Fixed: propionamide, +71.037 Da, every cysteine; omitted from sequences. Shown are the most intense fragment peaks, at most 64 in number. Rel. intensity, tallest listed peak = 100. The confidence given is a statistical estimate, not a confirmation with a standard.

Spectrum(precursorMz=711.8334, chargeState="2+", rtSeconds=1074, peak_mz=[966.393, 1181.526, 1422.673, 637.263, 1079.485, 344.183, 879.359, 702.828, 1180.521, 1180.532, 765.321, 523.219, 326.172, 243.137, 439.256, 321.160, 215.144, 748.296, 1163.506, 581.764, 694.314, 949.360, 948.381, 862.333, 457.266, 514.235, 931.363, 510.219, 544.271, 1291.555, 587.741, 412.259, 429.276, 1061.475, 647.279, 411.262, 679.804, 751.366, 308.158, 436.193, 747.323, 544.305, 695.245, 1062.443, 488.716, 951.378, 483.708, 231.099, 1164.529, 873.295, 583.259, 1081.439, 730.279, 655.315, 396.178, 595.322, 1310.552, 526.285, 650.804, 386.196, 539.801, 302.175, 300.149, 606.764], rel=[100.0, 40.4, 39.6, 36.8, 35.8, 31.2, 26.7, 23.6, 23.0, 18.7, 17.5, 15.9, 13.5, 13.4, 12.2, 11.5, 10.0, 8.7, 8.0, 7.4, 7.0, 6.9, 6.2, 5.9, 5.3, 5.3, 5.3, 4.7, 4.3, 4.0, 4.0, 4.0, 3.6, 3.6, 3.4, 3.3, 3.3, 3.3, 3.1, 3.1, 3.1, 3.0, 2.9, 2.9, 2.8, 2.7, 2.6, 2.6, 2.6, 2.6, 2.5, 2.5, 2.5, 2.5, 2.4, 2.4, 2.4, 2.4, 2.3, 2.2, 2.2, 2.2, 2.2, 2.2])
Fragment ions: 321.160 (y2 +CK), 436.193 (y3 +D), 523.219 (y4 +S), 637.263 (y5 +N), 765.321 (y6 +Q), 879.359 (y7 +N), 966.393 (y8 +S), 483.708 (y8 2+), 1079.485 (y9 +L), 1180.521 (y10 +T), 243.137 (b2 +LE), 344.183 (b3 +T), 457.266 (b4 +L), 544.305 (b5 +S), 747.323 (y6-H2O), 748.296 (y6-NH3), 862.333 (y7-NH3), 948.381 (y8-H2O), 949.360 (y8-NH3), 1061.475 (y9-H2O), 1062.443 (y9-NH3), 1163.506 (y10-NH3), 581.764 (y10-H2O 2+), 1291.555 (y11-H2O), 326.172 (b3-H2O), 439.256 (b4-H2O), 526.285 (b5-H2O), 702.828 (prec-H2O 2+), 231.099 (int. ET)
Candidate sequences: {"LETLSNQNSDCK": 0.99}
Mods: only the fixed ones | Molecular formula: C56H95N17O24S | Cleavages seen: 9 of 11 | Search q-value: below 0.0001 | Observed mass: 1421.652 Da

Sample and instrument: The sample analysed here came from Homo sapiens. Experimental condition: material: cerebral cortex; clinical group: Alzheimer disease; extract: sarkosyl-insoluble fraction. Proteins were digested with trypsin. Recorded on timsTOF Pro.